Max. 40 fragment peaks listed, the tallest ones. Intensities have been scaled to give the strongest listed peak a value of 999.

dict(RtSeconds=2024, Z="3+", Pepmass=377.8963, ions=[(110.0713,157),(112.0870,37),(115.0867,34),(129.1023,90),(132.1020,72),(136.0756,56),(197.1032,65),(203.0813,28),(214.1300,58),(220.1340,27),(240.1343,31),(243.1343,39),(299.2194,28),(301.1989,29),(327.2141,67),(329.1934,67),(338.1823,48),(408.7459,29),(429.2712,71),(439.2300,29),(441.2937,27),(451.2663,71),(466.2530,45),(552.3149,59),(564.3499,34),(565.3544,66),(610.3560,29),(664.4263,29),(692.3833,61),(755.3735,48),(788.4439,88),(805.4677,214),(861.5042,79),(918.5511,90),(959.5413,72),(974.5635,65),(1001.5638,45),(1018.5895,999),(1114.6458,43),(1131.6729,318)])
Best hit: GRLPRTYRL (prob. 99%)
Elemental formula: C50H86N18O12
Intensity explained: 35%
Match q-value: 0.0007
Species: Homo sapiens
Order taken from the database: G1-R2, P4-R5, Y7-R8
Marked peaks:
- immonium R-17, 112.09
- y1, 132.10
- immonium Y, 136.08
- b2-17, 197.10
- b2, 214.13
- a3, 299.22
- b3, 327.21
- y3, 451.27
- y4, 552.31
- y6-17, 788.44
- y6, 805.47
- y7, 918.55
- parent, 1131.67

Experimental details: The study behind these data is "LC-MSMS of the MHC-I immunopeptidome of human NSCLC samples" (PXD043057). In terms of species, the sample is from Homo sapiens. Conditions of this sample: material: lung tumor tissue; clinical group: non-small cell lung carcinoma; extract: MHC class I immunoprecipitation (W6/32), eluted peptides. Measurement was carried out with no protease digestion. Instrument: orbitrap.